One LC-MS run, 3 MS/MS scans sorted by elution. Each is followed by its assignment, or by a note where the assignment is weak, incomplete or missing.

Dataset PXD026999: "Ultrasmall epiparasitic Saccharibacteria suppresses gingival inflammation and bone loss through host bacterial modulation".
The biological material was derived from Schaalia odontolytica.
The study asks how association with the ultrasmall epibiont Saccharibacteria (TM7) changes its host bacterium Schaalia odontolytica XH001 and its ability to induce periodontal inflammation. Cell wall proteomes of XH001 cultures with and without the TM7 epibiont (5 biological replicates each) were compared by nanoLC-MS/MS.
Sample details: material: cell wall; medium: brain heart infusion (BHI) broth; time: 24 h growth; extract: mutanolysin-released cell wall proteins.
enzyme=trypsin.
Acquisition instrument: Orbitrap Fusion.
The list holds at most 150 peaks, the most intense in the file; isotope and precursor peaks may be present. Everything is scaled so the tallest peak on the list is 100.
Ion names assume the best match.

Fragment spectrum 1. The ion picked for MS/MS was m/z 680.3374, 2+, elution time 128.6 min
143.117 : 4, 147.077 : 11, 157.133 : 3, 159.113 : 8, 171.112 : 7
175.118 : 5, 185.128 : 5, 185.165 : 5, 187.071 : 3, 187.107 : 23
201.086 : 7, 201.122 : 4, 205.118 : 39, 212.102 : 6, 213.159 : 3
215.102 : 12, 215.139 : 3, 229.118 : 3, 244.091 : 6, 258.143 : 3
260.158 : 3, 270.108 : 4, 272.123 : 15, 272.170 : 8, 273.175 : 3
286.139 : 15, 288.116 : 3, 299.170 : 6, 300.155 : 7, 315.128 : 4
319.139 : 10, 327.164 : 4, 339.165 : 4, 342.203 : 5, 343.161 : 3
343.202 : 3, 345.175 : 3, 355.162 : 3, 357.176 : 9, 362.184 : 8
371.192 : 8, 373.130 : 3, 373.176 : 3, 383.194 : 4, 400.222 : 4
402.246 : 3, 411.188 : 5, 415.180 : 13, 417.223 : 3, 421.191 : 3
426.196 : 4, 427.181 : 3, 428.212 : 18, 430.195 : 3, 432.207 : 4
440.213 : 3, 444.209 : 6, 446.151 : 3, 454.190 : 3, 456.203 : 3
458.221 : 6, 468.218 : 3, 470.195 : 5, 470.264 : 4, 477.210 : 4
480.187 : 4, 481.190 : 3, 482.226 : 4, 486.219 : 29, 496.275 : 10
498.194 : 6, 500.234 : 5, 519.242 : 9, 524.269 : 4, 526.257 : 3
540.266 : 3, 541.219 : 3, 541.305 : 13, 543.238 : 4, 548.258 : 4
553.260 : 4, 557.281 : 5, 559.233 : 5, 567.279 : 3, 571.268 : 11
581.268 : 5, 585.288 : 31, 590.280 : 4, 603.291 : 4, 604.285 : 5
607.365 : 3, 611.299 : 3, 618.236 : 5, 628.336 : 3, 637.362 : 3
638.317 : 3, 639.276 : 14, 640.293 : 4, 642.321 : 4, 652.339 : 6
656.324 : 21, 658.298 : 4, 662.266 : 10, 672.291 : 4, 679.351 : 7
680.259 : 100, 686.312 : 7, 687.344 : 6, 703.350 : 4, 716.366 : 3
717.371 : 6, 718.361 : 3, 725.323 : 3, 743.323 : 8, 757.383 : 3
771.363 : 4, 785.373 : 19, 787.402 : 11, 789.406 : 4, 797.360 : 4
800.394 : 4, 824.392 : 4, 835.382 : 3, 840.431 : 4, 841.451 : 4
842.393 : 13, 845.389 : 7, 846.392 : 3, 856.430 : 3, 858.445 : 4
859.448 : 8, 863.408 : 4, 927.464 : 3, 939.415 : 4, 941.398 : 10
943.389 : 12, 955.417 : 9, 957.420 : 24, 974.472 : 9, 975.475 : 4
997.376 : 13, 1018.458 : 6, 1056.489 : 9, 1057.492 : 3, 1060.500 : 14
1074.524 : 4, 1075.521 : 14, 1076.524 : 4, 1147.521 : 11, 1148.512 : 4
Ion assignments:
205.12 y2 +SV
1074.52 y11
215.10 b2 +DV
286.14 b3 +A
415.18 b4 +E
486.22 b5 +A
585.29 b6 +V
656.32 b7 +A
785.37 b8 +E
842.39 b9 +G
957.42 b10 +D
1056.49 b11 +V
757.38 y8-H2O
856.43 y9-H2O
927.46 y10-H2O
567.28 b6-H2O
638.32 b7-H2O
824.39 b9-H2O
939.42 b10-H2O
187.11 a2
258.14 a3
458.22 a5
272.12 internal AEA
300.16 internal VAE
357.18 internal VAEG
371.19 internal VAEA
1057.49 b11 iso1
Peptide call: DVAEAVAEGDVVSV (0.99)
Protein: Ketol-acid reductoisomerase (NADP(+)) (ilvC, A0A0V8RR97)
Protein's organism: Schaalia odontolytica

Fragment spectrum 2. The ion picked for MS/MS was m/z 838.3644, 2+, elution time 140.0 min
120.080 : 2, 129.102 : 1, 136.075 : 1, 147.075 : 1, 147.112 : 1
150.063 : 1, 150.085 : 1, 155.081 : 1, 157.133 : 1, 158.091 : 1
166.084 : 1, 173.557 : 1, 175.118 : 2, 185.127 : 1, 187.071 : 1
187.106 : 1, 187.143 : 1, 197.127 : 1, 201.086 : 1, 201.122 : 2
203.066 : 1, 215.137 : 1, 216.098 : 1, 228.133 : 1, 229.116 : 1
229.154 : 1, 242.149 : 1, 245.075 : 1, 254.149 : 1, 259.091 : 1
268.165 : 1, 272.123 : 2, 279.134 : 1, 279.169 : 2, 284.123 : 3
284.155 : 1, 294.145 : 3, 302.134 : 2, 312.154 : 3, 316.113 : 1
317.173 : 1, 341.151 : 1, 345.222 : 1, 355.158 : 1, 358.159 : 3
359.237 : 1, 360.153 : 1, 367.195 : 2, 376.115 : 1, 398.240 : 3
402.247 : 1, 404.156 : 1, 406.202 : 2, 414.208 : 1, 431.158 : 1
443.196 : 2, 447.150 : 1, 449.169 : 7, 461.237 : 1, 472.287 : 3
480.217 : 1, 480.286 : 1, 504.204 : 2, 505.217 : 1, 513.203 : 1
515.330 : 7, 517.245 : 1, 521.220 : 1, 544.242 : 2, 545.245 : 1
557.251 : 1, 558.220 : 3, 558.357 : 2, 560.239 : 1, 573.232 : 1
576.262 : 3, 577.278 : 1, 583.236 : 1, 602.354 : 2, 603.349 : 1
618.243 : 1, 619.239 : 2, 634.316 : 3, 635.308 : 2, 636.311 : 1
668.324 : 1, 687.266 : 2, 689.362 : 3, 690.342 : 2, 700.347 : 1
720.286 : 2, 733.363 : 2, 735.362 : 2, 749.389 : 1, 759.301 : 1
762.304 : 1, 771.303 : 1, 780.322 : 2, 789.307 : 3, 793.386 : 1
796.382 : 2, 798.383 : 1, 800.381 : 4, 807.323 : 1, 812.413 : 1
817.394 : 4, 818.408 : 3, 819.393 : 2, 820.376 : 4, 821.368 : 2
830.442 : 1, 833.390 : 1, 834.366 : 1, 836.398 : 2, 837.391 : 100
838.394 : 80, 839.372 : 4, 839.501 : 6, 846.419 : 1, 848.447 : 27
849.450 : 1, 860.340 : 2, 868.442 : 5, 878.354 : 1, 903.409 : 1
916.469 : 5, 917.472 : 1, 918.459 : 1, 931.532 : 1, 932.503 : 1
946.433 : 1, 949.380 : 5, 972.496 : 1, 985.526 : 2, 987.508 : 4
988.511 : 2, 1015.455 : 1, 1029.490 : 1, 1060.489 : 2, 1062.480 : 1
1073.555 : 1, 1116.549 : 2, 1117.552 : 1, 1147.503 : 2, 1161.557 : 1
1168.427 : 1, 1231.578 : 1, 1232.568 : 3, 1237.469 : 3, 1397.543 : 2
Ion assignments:
166.08 y1 +F
279.17 y2 +I
203.07 b2 +DS
302.13 b3 +V
449.17 b4 +M[Oxidation]
780.32 b7 +PSF
1168.43 b11
1397.54 b14 +SAA
821.37 y8-H2O
284.12 b3-H2O
431.16 b4-H2O
762.30 b7-H2O
1237.47 b12-H2O
120.08 immonium F
Peptide call: DSVM[Oxidation]PSFGDSESAAIF (0.80)

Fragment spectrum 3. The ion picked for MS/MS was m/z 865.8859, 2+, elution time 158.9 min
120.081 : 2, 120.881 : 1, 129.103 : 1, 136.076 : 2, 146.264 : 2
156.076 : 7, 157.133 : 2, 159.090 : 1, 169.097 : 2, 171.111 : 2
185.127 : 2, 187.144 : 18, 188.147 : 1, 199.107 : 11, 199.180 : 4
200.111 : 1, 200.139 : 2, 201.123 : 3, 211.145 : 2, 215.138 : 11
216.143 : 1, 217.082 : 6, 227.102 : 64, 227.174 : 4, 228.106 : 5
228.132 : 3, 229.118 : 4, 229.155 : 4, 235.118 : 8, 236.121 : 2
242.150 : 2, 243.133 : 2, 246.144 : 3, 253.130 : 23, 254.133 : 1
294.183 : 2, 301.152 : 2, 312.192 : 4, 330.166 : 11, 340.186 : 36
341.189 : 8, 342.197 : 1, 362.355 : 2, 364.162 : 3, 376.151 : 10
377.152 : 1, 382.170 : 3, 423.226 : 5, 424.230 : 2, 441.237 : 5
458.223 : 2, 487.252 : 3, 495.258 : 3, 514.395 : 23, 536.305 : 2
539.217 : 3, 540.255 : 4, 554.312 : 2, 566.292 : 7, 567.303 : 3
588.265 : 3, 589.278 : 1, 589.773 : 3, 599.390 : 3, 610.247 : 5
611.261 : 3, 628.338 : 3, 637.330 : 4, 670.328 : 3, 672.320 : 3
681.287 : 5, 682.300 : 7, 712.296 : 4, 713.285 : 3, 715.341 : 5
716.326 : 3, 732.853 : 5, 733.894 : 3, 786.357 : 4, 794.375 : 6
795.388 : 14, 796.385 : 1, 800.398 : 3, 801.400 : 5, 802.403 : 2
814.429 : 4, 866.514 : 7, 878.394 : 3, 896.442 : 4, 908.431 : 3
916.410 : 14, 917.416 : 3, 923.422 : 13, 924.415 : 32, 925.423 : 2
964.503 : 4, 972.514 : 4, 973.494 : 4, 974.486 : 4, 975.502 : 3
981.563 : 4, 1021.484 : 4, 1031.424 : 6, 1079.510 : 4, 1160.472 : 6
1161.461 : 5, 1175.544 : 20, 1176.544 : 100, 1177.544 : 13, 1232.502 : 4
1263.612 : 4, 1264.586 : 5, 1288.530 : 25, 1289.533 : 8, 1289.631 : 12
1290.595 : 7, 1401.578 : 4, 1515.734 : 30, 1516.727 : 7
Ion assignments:
294.18 y2 +FK
540.26 y4 +MD
712.30 y6 +GD
1031.42 y9 +DGF
1160.47 y10 +E
1288.53 y12 +GA
1401.58 y13 +L
217.08 b2 +TD
330.17 b3 +I
129.10 y1-H2O
120.08 immonium F
1289.53 y12 iso1
Peptide call: TDILGAEDGFGDMDFK (0.55)